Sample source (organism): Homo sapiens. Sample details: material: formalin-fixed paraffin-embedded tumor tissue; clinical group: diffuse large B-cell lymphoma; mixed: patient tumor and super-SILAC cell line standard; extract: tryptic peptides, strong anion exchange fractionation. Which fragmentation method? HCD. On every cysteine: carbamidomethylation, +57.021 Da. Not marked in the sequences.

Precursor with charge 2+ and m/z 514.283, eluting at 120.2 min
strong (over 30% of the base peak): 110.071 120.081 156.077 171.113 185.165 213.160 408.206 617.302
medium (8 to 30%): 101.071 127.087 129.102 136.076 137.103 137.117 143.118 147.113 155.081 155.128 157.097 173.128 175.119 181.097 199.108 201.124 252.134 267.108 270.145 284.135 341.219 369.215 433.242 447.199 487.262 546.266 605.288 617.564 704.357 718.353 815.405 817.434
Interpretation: LVPTAVYQH
Chance of being right: 0.99
PTMs: none; Chemical formula: C48H74N12O13; Backbone bonds with an ion: 7 of 8; Organism: Homo sapiens; Neutral mass: 1026.551 Da; Order not fixed by the main ion series: L1-V2
Fragment ions: 185.17 a2; 156.08 y1; 408.21 y7++; 213.16 b2; 110.07 imm. H; 171.11 int. AV; 617.30 y5; 718.35 y6; 199.11 int. PT; 136.08 imm. Y; 815.41 y7; 447.20 y3; 270.15 int. PTA; 267.11 y2-NH3; 181.10 int. PT-H2O; 546.27 y4; 369.22 int. VPTA; 143.12 int. AV-CO; 252.13 int. PTA-H2O; 101.07 imm. Q; 284.14 y2